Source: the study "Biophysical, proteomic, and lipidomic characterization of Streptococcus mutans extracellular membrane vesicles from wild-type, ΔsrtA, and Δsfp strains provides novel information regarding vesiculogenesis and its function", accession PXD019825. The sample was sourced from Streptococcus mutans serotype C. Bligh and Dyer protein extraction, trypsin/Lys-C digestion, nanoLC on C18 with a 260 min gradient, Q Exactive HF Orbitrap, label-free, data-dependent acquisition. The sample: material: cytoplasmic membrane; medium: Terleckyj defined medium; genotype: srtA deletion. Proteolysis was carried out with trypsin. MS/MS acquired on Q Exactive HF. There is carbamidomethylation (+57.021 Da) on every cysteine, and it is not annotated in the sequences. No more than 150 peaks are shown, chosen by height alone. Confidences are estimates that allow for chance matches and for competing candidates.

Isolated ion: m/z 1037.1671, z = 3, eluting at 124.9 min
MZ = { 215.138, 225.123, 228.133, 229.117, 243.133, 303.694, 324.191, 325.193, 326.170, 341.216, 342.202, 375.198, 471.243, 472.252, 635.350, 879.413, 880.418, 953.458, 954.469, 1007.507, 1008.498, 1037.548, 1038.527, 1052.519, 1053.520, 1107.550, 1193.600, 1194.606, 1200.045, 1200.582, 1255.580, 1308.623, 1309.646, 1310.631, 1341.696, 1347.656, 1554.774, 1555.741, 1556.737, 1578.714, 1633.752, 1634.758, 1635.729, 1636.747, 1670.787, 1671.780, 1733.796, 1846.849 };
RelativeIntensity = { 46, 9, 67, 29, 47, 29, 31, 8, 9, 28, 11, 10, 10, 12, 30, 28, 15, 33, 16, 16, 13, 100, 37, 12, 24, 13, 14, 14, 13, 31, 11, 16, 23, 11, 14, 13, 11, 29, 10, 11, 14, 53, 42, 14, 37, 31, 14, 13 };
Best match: ELVELQDASNGNAVDFVDSVKEDIFAER [highly likely]
Mass error: -3.0 ppm; Matched intensity: 28%; Bonds covered: 10 of 27; Organism: Streptococcus mutans; Measured neutral mass: 3108.479 Da
Fragment ions: 215.138 a2; 225.123 b2-H2O; 243.133 b2; 324.191 b3-H2O; 325.193 b3-H2O iso1; 342.202 b3; 375.198 y3; 471.243 b4; 635.350 y5; 879.413 y7; 880.418 y7 iso1; 1007.507 y8; 1193.600 y10; 1194.606 y10 iso1; 1308.623 y11; 1554.774 y13